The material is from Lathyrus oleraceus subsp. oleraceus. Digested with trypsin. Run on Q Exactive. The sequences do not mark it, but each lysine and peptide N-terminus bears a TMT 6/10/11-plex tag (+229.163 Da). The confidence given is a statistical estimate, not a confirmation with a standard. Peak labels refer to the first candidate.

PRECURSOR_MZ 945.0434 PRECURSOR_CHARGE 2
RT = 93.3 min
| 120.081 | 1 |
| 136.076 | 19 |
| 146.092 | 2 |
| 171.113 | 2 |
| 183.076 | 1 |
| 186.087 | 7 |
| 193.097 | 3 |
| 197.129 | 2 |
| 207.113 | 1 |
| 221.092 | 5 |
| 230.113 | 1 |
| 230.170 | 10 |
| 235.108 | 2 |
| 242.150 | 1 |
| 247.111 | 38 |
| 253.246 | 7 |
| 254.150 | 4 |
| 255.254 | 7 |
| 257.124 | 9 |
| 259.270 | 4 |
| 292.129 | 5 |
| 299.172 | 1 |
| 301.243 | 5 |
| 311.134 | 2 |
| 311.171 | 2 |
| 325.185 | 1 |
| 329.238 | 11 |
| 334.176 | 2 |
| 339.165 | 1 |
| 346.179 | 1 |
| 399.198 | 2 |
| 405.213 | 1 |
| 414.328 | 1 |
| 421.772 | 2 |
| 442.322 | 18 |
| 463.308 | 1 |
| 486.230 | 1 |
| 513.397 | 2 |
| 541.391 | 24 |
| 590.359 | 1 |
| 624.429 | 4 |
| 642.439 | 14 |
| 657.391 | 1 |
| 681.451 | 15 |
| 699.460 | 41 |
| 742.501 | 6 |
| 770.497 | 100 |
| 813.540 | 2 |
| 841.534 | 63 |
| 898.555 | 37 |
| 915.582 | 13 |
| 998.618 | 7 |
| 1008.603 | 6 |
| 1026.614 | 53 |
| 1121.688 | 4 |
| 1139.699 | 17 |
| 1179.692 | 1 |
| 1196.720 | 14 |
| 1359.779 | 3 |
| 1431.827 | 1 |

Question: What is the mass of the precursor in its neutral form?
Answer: 1888.072 Da, obtained as 2 × (m/z − 1.00728).

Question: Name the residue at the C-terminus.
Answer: It is methionine (M).

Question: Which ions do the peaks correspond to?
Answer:
247.111: y2 +PM
346.179: y3 +V
329.238: b1 +V
442.322: b2 +L
541.391: b3 +V
642.439: b4 +T
699.460: b5 +G
770.497: b6 +A
841.534: b7 +A
898.555: b8 +G
1026.614: b9 +Q
1139.699: b10 +I
1196.720: b11 +G
1359.779: b12 +Y
624.429: b4-18
681.451: b5-18
1008.603: b9-18
1121.688: b10-18
1179.692: b11-17
301.243: a1
414.328: a2
513.397: a3
742.501: a6
813.540: a7
998.618: a9
171.113: IG internal
186.087: GQ internal
193.097: GY-28 internal
197.129: VP internal
207.113: YA-28 internal
221.092: GY internal
230.113: TGA internal
235.108: YA internal
242.150: QI internal
257.124: AGQ internal
292.129: GYA internal
299.172: GQI internal
334.176: IGY internal
405.213: IGYA internal
136.076: Y immonium
230.170: cleaved tag

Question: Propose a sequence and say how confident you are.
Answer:
1. VLVTGAAGQIGYALVPM, almost certain

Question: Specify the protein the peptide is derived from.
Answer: Malate dehydrogenase (KIW84_063357, A0A9D4W9U4, Pisum sativum), residues 8 to 24; the same sequence is also encoded elsewhere (other genes: 1).

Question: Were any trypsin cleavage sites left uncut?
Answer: No site was missed.